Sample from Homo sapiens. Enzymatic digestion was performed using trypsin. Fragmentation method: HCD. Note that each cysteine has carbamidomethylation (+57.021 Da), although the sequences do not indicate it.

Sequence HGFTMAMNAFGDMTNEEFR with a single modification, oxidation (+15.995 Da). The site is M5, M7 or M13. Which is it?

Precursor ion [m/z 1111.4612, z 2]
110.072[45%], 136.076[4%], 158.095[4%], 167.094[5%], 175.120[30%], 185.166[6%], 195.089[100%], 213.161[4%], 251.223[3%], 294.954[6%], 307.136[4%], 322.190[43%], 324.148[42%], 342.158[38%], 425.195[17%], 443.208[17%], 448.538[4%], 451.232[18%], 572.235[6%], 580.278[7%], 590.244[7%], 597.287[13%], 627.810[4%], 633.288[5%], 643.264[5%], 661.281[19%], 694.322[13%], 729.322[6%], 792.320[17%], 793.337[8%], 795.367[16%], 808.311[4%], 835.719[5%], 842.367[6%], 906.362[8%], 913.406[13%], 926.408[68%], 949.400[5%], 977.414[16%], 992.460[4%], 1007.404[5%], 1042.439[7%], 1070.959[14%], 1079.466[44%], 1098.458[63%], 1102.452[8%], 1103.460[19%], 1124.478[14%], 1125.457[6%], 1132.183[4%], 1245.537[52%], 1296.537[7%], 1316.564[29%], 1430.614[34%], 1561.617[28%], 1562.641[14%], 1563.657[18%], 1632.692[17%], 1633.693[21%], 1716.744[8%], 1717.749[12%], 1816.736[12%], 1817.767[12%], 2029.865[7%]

The modification sits at M5, so the peptide is HGFTM[Oxidation]AMNAFGDMTNEEFR. What is seen for b(5) at 590.244, b(6) at 661.281 and y(14) at 1632.692 fits M5 and does not fit M7. y(7) at 926.408, y(9) at 1098.458 and y(10) at 1245.537 can be matched with the modification on M5, but not with it on M13.

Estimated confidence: confident, 99%
Matched peaks: 110.072 immonium H; 158.095 y(1)-17; 167.094 a(2); 175.120 y(1); 195.089 b(2); 322.190 y(2); 324.148 b(3)-18; 342.158 b(3); 425.195 b(4)-18; 443.208 b(4); 451.232 y(3); 572.235 b(5)-18; 580.278 y(4); 590.244 b(5); 633.288 a(6); 643.264 b(6)-18; 661.281 b(6); 694.322 y(5); 792.320 b(7); 795.367 y(6); 842.367 b(8)-64; 906.362 b(8); 913.406 b(9)-64; 926.408 y(7); 977.414 b(9); 1079.466 prec-64(2+); 1098.458 y(9); 1102.452 prec-18(2+); 1124.478 b(10); 1245.537 y(10); 1296.537 b(12); 1316.564 y(11); 1430.614 y(12); 1632.692 y(14); 1633.693 y(14) isotope